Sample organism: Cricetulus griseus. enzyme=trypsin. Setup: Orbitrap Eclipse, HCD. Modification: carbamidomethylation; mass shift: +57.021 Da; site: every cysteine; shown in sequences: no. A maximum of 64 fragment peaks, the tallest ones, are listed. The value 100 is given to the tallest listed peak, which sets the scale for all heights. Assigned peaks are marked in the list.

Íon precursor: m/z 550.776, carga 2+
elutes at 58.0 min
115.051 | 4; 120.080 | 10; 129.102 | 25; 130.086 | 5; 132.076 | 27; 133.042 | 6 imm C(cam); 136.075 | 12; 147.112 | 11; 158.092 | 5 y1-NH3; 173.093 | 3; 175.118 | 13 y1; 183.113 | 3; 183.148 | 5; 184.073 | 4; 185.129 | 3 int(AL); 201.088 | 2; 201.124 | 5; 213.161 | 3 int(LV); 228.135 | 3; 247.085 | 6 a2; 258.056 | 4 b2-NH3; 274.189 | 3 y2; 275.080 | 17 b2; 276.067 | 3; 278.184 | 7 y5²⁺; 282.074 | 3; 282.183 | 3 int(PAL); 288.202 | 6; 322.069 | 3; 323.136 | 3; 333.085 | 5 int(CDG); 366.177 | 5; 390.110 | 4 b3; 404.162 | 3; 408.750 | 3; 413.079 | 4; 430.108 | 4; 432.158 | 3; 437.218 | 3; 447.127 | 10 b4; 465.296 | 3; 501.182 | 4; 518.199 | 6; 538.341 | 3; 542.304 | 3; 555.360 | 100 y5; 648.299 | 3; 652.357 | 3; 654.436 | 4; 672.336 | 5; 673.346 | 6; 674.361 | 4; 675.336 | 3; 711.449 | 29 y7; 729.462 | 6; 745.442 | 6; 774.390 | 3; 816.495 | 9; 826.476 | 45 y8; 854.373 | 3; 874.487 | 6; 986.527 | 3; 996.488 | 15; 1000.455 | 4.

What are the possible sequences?
1. NCDGVPALVR (99%)